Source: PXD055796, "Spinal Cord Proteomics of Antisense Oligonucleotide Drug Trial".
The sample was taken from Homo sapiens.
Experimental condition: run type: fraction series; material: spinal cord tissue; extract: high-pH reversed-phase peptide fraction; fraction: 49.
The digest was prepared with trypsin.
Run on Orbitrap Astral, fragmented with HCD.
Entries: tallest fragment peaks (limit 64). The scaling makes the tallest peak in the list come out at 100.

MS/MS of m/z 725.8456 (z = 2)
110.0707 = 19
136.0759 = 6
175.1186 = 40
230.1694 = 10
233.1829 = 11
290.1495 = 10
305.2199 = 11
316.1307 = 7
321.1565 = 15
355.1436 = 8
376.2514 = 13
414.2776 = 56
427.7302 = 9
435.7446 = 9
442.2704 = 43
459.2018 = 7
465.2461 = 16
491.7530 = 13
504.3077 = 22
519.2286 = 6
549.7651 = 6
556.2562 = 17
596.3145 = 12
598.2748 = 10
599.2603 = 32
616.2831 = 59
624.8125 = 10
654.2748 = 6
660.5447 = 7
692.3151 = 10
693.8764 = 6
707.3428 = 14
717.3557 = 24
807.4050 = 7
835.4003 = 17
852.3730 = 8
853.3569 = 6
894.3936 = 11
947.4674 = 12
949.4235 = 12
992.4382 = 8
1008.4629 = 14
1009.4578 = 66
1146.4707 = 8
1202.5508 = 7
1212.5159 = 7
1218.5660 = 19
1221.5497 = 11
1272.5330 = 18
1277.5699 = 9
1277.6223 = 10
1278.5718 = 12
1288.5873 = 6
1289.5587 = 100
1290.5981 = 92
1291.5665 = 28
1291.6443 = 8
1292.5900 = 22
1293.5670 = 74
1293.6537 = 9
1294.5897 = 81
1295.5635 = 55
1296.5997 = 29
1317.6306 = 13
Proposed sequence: [TMTpro]-C[Carbamidomethyl]NQQPPC[Carbamidomethyl]SR (leaning, 75%)
Peak assignments:
175.1186 → y(1)
465.2461 → b(1)
519.2286 → y(4)
598.2748 → y(5)-H2O
599.2603 → y(5)-NH3
616.2831 → y(5)
707.3428 → b(3)
807.4050 → a(4)
835.4003 → b(4)